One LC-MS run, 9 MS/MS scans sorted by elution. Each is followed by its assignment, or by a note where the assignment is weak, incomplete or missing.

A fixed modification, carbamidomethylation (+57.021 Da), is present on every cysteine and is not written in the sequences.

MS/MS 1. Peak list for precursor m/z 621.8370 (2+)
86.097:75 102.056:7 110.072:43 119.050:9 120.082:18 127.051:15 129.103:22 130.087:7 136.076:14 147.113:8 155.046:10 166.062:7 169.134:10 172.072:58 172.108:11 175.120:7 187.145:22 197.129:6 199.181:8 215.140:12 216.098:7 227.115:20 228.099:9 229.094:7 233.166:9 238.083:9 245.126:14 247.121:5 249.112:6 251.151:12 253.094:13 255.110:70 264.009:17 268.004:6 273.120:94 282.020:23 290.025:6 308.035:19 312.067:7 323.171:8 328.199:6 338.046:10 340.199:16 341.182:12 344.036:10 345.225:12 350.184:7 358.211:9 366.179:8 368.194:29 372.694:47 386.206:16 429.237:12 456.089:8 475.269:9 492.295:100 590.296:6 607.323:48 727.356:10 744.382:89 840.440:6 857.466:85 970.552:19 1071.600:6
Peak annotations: 345.225 [y3], 492.295 [y4], 607.323 [y5], 744.382 [y6], 372.694 [y6++], 857.466 [y7], 429.237 [y7++], 970.552 [y8], 1071.600 [y9], 172.072 [b2], 273.120 [b3], 386.206 [b4], 172.108 [y1-NH3], 328.199 [y3-NH3], 475.269 [y4-NH3], 590.296 [y5-NH3], 727.356 [y6-NH3], 840.440 [y7-NH3], 155.046 [b2-NH3], 255.110 [b3-H2O], 368.194 [b4-H2O], 245.126 [a3], 358.211 [a4], 187.145 [int. TI-CO], 197.129 [int. TI-H2O], 215.140 [int. TI], 216.098 [int. NT], 251.151 [int. IH], 253.094 [int. HD], 366.179 [int. IHD], 86.097 [imm. L/I], 110.072 [imm. H], 120.082 [imm. F]
Best hit: GNTIIHDFGVR(me)
Estimated probability: 0.80

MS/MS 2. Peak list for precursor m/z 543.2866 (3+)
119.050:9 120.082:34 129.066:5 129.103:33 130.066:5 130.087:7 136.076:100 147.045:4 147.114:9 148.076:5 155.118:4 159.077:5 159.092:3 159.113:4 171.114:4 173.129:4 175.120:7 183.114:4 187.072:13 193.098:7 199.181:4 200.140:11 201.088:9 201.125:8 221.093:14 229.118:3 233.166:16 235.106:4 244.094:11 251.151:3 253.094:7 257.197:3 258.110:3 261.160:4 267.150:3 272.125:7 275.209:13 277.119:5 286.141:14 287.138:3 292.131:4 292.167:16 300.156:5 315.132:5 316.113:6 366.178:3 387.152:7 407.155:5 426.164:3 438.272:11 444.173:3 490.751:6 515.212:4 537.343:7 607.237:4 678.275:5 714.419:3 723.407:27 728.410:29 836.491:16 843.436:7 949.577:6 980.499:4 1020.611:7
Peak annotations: 147.114 [y1], 275.209 [y2], 438.272 [y3], 537.343 [y4], 723.407 [y6], 836.491 [y7], 949.577 [y8], 1020.611 [y9], 221.093 [b2], 292.131 [b3], 407.155 [b4], 607.237 [b6], 678.275 [b7], 129.103 [y1-H2O], 130.087 [y1-NH3], 257.197 [y2-H2O], 193.098 [a2], 244.094 [int. GAD], 258.110 [int. ADA], 272.125 [int. AEA], 286.141 [int. GEV], 300.156 [int. LGE], 315.132 [int. GADA], 316.113 [int. DAE], 387.152 [int. ADAE], 136.076 [imm. Y]
Best hit: YGADAEALLGEVYKK isolated at M+1
Estimated probability: 0.99
Modified residues: none
Matched intensity: 55%

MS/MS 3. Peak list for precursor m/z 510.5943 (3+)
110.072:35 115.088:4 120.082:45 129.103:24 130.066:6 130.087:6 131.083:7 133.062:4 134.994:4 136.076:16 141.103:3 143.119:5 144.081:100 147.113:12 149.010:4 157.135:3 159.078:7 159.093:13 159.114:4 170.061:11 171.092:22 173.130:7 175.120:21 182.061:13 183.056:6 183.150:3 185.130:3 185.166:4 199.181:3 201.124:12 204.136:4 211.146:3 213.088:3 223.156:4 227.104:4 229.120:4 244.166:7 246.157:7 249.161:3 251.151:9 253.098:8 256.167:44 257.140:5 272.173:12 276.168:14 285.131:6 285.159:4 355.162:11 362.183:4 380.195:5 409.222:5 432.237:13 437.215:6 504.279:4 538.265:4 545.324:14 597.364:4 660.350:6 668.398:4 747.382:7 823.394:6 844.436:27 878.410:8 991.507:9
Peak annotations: 175.120 [y1], 246.157 [y2], 432.237 [y3], 545.324 [y4], 660.350 [y5], 747.382 [y6], 844.436 [y7], 991.507 [y8], 159.078 [b2], 538.265 [b5], 131.083 [a2], 362.183 [int. EIH-H2O], 380.195 [int. EIH], 437.215 [int. GEIH], 110.072 [imm. H], 120.082 [imm. F], 159.093 [imm. W]
Best hit: TGEIHFPSDLWAR isolated at M+1
Estimated probability: 0.99
Modified residues: none
Matched intensity: 33%

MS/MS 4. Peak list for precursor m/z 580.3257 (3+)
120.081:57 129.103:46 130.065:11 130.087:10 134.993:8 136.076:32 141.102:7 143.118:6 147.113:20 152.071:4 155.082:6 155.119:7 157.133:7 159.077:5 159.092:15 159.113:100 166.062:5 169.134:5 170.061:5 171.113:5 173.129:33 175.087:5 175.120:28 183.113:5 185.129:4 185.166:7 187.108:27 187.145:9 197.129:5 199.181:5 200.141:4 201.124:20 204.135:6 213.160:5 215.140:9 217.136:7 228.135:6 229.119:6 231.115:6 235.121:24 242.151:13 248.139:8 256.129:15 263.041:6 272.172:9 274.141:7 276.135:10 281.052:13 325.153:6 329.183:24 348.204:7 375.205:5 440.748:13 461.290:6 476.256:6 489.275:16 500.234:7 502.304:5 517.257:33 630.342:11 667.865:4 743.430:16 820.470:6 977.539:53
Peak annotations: 175.120 [y1], 517.257 [y4], 630.342 [y5], 743.430 [y6], 440.748 [y7++], 977.539 [y8], 489.275 [y8++], 187.108 [b2], 274.141 [b3], 500.234 [y4-NH3], 667.865 [y11-NH3++], 256.129 [b3-H2O], 159.113 [a2], 169.134 [int. VP-CO], 173.129 [int. SI-CO], 183.113 [int. SI-H2O], 197.129 [int. VP], 201.124 [int. SI], 235.121 [int. PH], 242.151 [int. IQ], 248.139 [int. QF-CO], 276.135 [int. QF], 329.183 [int. SIQ], 348.204 [int. PHL], 375.205 [int. QFV], 461.290 [int. PHLI], 476.256 [int. SIQF], 120.081 [imm. F]
Best hit: SVSIQFVPHLIPMNR isolated at M+1
Estimated probability: 0.99
Modified residues: none
Matched intensity: 64%

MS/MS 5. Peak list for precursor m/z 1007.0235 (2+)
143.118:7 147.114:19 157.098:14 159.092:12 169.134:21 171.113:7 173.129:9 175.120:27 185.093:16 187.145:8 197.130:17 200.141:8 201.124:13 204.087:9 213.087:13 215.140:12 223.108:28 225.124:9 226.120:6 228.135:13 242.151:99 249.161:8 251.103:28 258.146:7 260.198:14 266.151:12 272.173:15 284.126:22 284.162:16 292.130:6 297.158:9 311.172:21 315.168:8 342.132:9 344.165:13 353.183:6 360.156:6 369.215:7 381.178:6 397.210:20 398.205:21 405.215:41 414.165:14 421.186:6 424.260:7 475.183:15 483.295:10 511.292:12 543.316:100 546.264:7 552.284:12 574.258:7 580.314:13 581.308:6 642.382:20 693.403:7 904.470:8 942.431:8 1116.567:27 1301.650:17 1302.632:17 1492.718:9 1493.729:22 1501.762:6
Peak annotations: 147.114 [y1], 260.198 [y2], 543.316 [y5], 642.382 [y6], 1116.567 [y10], 1301.650 [y12], 1501.762 [y14], 185.093 [b2], 284.162 [b3], 398.205 [b4], 511.292 [b5], 266.151 [b3-H2O], 381.178 [b4-NH3], 580.314 [b6-H2O], 693.403 [b7-H2O], 157.098 [a2], 483.295 [a5], 258.146 [int. SIG], 284.126 [int. PGE], 297.158 [int. NLS-H2O], 311.172 [int. PVN], 315.168 [int. NLS], 360.156 [int. PDF], 397.210 [int. PGEI], 424.260 [int. PVNL], 475.183 [int. PDFD]
Best hit: SPVNLSIGQPDFDVPGEIK isolated at M+1
Estimated probability: 0.99
Modified residues: none
Matched intensity: 44%

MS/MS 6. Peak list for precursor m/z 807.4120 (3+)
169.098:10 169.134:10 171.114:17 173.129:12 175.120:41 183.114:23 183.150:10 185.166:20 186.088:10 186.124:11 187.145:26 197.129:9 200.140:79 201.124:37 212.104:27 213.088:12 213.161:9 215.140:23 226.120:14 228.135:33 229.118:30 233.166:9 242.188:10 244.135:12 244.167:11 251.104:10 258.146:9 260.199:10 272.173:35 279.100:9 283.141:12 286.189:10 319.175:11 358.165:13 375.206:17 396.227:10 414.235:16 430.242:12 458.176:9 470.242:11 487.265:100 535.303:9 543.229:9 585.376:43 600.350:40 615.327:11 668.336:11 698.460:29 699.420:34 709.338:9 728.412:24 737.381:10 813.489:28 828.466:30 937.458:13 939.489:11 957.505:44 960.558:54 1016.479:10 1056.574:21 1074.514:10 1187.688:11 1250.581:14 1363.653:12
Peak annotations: 175.120 [y1], 319.175 [y3], 487.265 [y5], 244.135 [y5++], 600.350 [y6], 699.420 [y7], 828.466 [y8], 957.505 [y9], 1056.574 [y10], 242.188 [b2], 1250.581 [b11], 1363.653 [b12], 470.242 [y5-NH3], 939.489 [y9-H2O], 358.165 [int. VEE]
Best hit: IKEGPFENYDGIVEEVLPASGR isolated at M+1
Estimated probability: 0.90
Modified residues: none
Matched intensity: 31%

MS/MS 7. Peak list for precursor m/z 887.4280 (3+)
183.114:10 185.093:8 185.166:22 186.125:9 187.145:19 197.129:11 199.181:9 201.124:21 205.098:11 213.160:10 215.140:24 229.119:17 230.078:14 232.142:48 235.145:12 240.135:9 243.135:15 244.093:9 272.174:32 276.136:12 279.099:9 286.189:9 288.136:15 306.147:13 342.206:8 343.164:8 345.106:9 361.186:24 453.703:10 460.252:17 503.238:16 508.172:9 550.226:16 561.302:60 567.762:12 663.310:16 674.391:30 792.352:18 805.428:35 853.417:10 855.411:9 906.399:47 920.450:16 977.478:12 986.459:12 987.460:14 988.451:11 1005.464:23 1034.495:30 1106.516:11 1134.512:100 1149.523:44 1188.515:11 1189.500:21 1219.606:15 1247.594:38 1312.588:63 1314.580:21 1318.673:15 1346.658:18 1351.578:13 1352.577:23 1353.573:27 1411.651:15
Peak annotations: 232.142 [y2], 361.186 [y3], 460.252 [y4], 561.302 [y5], 674.391 [y6], 805.428 [y7], 920.450 [y8], 1034.495 [y9], 1149.523 [y10], 1312.588 [y11], 1411.651 [y12], 550.226 [b4], 663.310 [b5], 792.352 [b6], 906.399 [b7], 453.703 [b7++], 1005.464 [b8], 503.238 [b8++], 1134.512 [b9], 567.762 [b9++], 1247.594 [b10], 1346.658 [b11], 987.460 [b8-H2O], 988.451 [b8-NH3], 977.478 [a8], 1106.516 [a9], 1219.606 [a10], 1318.673 [a11], 183.114 [int. TV-H2O], 185.166 [int. LV-CO], 187.145 [int. IT-CO], 197.129 [int. IT-H2O], 201.124 [int. TV], 213.160 [int. LV], 215.140 [int. IT], 229.119 [int. DI], 230.078 [int. DN], 243.135 [int. IE], 244.093 [int. EN], 279.099 [int. YD], 342.206 [int. VEL], 343.164 [int. ENV], 345.106 [int. DND], 508.172 [int. YDND]
Best hit: YRDDIENVELVYDNDMITVEGR isolated at M+2
Estimated probability: 0.99
Modified residues: none
Matched intensity: 78%

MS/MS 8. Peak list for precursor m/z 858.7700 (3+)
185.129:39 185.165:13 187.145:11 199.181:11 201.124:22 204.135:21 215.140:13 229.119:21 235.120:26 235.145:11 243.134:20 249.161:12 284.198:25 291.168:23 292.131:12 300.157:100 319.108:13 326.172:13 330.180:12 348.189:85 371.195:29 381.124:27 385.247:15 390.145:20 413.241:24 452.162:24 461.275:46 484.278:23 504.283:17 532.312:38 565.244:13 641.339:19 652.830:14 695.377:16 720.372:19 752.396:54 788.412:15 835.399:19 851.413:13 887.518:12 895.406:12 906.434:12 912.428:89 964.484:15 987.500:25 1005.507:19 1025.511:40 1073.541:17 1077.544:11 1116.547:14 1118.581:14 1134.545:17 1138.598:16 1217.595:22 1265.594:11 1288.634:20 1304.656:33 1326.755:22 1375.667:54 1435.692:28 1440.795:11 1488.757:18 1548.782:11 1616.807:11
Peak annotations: 204.135 [y2], 291.168 [y3], 348.189 [y4], 461.275 [y5], 532.312 [y6], 695.377 [y7], 752.396 [y8], 912.428 [y9], 1025.511 [y10], 1138.598 [y11], 284.198 [b3], 413.241 [b4], 906.434 [b9], 1005.507 [b10], 1118.581 [b11], 1304.656 [b13], 652.830 [b13++], 1435.692 [b14], 1548.782 [b15], 330.180 [y4-H2O], 895.406 [y9-NH3], 987.500 [b10-H2O], 385.247 [a4], 185.129 [int. AI], 215.140 [int. LE-CO], 235.120 [int. PH], 243.134 [int. LE], 292.131 [int. GYA], 300.157 [int. LEG], 381.124 [int. CGY], 452.162 [int. CGYA]
Best hit: AVLEGDPHSVIEGMLICGYAIGSGK isolated at M+1
Estimated probability: 0.98
Modified residues: only the fixed ones
Matched intensity: 62%

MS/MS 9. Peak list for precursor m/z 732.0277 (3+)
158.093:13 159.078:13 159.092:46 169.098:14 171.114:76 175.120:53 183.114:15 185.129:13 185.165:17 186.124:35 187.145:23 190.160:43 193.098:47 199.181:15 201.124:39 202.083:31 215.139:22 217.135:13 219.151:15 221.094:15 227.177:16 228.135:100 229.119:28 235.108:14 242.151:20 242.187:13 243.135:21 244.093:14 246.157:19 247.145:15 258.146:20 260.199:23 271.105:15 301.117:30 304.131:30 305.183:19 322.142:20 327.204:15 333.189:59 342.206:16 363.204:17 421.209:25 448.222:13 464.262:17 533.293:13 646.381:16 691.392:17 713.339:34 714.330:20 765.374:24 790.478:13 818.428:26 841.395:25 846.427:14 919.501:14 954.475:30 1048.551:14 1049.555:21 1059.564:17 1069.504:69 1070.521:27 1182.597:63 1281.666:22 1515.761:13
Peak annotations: no ion series assigned
Best hit: no peptide assigned

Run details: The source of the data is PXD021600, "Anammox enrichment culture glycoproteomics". The study covers Candidatus Kuenenia stuttgartensis and Candidatus Brocadia sapporoensis. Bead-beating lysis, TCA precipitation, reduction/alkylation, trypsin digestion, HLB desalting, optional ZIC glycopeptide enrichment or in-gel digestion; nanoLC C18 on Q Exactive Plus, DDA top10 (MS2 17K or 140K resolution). The sample: material: enrichment culture biomass. The enzyme used for digestion was trypsin. Fragmented by HCD.